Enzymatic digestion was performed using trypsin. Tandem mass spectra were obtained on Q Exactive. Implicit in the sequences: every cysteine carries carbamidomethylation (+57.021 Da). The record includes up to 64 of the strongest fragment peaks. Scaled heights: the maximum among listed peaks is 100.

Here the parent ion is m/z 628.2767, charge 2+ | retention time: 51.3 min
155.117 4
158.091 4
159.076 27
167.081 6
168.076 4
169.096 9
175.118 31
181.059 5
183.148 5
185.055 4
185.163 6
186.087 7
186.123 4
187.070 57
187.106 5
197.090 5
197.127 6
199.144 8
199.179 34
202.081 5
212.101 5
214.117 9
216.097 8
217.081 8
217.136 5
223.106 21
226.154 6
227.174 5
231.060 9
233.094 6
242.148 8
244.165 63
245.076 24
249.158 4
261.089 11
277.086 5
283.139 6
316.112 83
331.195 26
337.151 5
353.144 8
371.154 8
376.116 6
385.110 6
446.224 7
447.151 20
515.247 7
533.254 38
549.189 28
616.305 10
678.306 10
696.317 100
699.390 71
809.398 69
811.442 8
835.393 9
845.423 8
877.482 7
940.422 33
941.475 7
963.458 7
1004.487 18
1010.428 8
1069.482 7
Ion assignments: 159.076 [a2], 187.070 [b2], 217.081 [int(DE-CO)], 226.154 [y2-H2O], 233.094 [int(EM-CO)], 244.165 [y2], 245.076 [int(DE)], 261.089 [int(EM)], 316.112 [b3], 331.195 [y3], 376.116 [int(DEM)], 446.224 [y4], 447.151 [b4], 515.247 [y5-H2O], 533.254 [y5], 678.306 [y6-H2O], 696.317 [y6], 809.398 [y7], 1069.482 [y9]
Top candidate: ADEMIYSN(+0.98)SPK (firm)
Calculated mass: 1254.5438 Da | Mass error: -4.0 ppm | Measured neutral mass: 1254.539 Da | Order not shown by the fragments: A1-D2, P10-K11